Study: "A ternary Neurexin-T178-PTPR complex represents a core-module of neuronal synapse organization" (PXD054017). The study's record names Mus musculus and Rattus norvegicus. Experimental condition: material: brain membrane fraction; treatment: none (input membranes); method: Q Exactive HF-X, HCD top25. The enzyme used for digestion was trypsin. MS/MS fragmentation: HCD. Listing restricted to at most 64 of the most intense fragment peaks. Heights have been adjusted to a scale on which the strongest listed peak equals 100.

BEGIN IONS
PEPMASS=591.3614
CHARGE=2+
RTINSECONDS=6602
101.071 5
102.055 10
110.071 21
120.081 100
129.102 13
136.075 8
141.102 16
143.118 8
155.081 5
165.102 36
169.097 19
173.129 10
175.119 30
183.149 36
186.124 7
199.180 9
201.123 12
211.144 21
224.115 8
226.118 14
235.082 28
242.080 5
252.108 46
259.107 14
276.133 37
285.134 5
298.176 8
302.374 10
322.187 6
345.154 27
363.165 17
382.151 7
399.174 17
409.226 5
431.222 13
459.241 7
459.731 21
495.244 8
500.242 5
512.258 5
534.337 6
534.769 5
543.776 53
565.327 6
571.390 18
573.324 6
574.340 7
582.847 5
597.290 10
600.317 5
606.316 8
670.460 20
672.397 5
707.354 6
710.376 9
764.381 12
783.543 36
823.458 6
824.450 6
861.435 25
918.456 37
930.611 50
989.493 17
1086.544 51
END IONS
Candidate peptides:
1. NHFLVGLLLR 0.99
Modified residues: none; Monoisotopic mass: 1180.7081 Da; Precursor error: +0.2 ppm; Explained intensity: 36%; Precursor neutral mass: 1180.708 Da; Order not fixed by the main ion series: G6-L9
Peak assignments: imm F = 120.081; y8 = 930.611; b2 = 252.108; y7 = 783.543; y1 = 175.119; b2-17 = 235.082; imm H = 110.071; y6 = 670.460; y5 = 571.390; b3 = 399.174; a2 = 224.115; b3-17 = 382.151; y9^2 = 534.337; b4 = 512.258; parent-17^2 = 582.847
Probably co-isolated: FQSLPLPAGPGTFHFR (3+, m/z 591.31): b2 = 276.133; y2 = 322.187; b3 = 363.165; y3 = 459.241; y4 = 606.316; y5 = 707.354; y6 = 764.381; y7 = 861.435; y8 = 918.456; y9 = 989.493; y10 = 1086.544